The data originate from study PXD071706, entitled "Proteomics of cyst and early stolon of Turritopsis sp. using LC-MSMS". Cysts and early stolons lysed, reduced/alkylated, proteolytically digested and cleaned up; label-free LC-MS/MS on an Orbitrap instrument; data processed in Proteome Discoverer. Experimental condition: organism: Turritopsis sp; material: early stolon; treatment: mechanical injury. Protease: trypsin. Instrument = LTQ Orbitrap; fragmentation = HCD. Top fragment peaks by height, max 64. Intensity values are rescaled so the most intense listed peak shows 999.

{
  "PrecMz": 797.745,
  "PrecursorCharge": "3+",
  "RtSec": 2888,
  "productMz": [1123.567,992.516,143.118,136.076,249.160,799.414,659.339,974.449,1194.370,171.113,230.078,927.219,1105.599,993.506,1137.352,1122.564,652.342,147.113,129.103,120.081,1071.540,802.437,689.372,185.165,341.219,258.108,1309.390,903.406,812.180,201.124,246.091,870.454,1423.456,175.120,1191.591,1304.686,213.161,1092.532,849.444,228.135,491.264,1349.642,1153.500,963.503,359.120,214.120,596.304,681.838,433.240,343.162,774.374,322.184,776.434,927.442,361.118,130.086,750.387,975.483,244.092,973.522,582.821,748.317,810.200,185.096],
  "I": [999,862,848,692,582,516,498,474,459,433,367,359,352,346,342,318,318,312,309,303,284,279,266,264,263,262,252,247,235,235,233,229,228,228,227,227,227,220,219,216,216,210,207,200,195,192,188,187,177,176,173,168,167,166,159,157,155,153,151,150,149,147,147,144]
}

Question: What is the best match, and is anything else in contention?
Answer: IHEIAGEVNEVLLAEDPEANTK
Confidence: 99%

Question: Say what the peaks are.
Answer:
* 147.113 = y1
* 433.240 = y4
* 659.339 = y6
* 774.374 = y7
* 903.406 = y8
* 974.449 = y9
* 750.387 = b7
* 849.444 = b8
* 963.503 = b9
* 1092.532 = b10
* 1191.591 = b11
* 596.304 = b11^2
* 1304.686 = b12
* 129.103 = y1-H2O
* 130.086 = y1-NH3

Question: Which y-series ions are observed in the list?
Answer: y1, y4, y6, y7, y8 and y9.

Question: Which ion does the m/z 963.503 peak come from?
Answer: Peak at m/z 963.503, assigned b9: the first 9 residues (IHEIAGEVN), charge 1+.

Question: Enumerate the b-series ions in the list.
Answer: b7, b8, b9, b10, b11 and b12.

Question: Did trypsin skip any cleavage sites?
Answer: No, none.